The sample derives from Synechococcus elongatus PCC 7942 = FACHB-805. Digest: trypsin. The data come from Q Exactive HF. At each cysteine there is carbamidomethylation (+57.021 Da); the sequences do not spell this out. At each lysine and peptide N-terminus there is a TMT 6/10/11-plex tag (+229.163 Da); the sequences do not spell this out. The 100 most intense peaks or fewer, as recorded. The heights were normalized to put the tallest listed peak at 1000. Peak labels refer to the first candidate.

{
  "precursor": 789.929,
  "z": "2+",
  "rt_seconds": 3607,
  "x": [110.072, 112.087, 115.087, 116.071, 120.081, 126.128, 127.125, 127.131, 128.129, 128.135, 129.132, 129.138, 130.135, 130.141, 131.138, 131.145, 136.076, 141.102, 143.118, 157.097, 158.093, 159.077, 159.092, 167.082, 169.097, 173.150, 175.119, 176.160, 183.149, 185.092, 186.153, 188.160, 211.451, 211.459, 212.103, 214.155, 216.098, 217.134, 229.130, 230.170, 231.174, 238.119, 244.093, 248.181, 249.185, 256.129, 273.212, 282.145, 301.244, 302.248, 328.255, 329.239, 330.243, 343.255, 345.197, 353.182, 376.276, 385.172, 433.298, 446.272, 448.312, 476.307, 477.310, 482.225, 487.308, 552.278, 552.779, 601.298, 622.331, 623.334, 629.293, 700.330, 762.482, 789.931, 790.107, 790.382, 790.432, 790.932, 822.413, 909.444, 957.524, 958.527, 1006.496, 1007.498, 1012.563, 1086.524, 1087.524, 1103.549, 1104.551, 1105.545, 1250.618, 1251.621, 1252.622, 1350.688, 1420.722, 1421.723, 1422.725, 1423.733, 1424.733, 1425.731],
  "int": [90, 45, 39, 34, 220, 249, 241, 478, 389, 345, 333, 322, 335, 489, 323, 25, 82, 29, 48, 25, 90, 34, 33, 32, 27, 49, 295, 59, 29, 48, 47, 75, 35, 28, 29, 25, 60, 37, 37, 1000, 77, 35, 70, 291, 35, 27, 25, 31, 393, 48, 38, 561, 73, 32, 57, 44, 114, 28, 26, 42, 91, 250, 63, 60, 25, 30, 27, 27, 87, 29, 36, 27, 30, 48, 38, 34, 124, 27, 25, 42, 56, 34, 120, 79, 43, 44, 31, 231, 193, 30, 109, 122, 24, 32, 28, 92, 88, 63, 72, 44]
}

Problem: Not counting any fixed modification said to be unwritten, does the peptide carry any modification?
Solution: No, none to report.

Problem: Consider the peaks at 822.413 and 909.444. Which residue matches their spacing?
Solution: Gap 87.031: serine (S), residue mass 87.032.

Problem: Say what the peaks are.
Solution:
112.087  imm R-NH3
120.081  imm F
126.128  tag reporter
127.125  tag reporter
127.131  tag reporter
128.129  tag reporter
128.135  tag reporter
129.132  tag reporter
129.138  tag reporter
130.135  tag reporter
130.141  tag reporter
131.138  tag reporter
131.145  tag reporter
157.097  internal-PS-CO
158.093  y1-NH3
159.077  internal-SA
167.082  internal-PS-H2O
175.119  y1
185.092  internal-PS
229.130  y2-NH3
230.170  cleaved tag
231.174  cleaved tag M+1
238.119  internal-PSA-H2O
256.129  internal-PSA
282.145  internal-PPS
301.244  a1
302.248  a1 M+1
329.239  b1
330.243  b1 M+1
353.182  internal-PPSA
385.172  internal-PSAE
448.312  a2
476.307  b2
477.310  b2 M+1
482.225  internal-PPSAE
552.278  y11++
552.779  y11++ M+1
622.331  y6
623.334  y6 M+1
629.293  internal-PPSAEF
789.931  prec++
822.413  y8
909.444  y9
957.524  b7
958.527  b7 M+1
1006.496  y10
1007.498  y10 M+1
1086.524  y11-NH3
1087.524  y11-NH3 M+1
1103.549  y11
1104.551  y11 M+1
1105.545  y11 M+2
1250.618  y12
1251.621  y12 M+1
1252.622  y12 M+2

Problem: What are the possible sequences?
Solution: VFPPSAEFASAAR
Confidence: almost certain, 99%
Next best: none found

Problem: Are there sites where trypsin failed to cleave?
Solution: None present.